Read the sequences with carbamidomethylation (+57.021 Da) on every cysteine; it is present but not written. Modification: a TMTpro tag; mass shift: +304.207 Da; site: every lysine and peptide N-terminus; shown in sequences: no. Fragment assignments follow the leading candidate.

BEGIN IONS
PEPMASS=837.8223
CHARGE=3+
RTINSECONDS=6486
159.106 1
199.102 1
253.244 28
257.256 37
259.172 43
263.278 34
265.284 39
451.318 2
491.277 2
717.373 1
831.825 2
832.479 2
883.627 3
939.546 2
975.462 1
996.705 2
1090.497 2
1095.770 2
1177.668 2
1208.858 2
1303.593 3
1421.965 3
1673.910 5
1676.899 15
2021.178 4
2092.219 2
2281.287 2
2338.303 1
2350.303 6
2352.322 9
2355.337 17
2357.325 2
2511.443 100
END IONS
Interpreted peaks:
y_1	451.32
y_2	883.63
y_3	996.71
y_4	1095.77
y_5	1208.86
y_7	1421.97
y_12	2021.18
y_13	2092.22
b_2	491.28
b_4	717.37
b_6	975.46
b_7	1090.50
b_9	1303.59
precursor-H2O³⁺	831.83
precursor	2511.44
Proposed sequence: DAPEEEDNVLVLKK
Chance of being right: 0.90
Modifications: only the fixed ones
Elemental formula: C93[13C]21H190N20[15N]6O35
Backbone bonds with an ion: 10 of 13
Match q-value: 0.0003
Peptide ends: one end was not made by the enzyme
Order taken from the database: P3-E4, N8-V9

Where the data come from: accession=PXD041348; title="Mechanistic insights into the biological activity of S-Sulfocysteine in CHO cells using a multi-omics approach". Species: Cricetulus griseus. Sample conditions: run type: fraction series; strain: CHO-K1 GS; material: cells; extract: tryptic peptides, high pH reversed-phase fraction; fraction: fraction 2. Protein cleavage by trypsin. The instrument was timsTOF Pro.